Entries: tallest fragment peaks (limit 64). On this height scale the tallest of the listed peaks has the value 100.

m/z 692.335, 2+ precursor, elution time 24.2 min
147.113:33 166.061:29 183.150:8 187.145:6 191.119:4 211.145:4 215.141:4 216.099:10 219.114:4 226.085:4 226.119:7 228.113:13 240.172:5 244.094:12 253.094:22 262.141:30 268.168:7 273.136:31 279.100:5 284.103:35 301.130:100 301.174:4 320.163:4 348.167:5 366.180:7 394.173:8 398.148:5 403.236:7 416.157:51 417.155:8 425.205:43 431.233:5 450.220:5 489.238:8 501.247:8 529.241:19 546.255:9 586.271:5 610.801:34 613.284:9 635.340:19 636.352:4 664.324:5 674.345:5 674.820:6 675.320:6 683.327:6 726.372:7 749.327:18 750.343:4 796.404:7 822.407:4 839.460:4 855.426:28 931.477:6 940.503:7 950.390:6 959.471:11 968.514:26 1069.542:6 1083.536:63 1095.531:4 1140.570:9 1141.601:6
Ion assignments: y1+ 147.11, y2+ 262.14, y3+ 425.21, y5+ 635.34, y7+ 855.43, y8+ 968.51, y9+ 1083.54, y10++ 610.80, b2+ 301.13, b3+ 416.16, b4+ 529.24, b6+ 749.33, b8+ 959.47, b3-H2O+ 398.15, a2+ 273.14, a4+ 501.25, p-H2O++ 683.33, internal-PI-CO 183.15, internal-PI 211.15, internal-HD 253.09, internal-GPI 268.17, internal-YD 279.10, internal-HDL 366.18, internal-LYGP 431.23, internal-PIYD 489.24
Call: YHDLYGPIYDK
ID confidence: confident
PTMs: none | Formula: C66H90N14O19 | Intensity explained: 67% | Bonds covered: 8 of 10 | Order not shown by the fragments: Y5-G6, P7-I8

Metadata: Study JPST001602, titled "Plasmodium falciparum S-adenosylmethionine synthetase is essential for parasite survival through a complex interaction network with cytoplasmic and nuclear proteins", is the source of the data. The study characterises S-adenosylmethionine synthetase (PfSAMS) of Plasmodium falciparum with a conditional knockdown and proximity-dependent biotin identification (BioID). Parasite lines expressing PfSAMS fused to GFP-BirA were biotin-labelled, and biotinylated proteins from schizonts or gametocytes were enriched on streptavidin and compared with controls to define the PfSAMS interaction network. Conditions of this sample: organism: Plasmodium falciparum; strain: NF54; extract: streptavidin pull-down of biotinylated proteins; method: nanoLC-MS/MS Orbitrap Exploris 480 DDA positive mode. Protein cleavage by trypsin. The fragmentation method was HCD.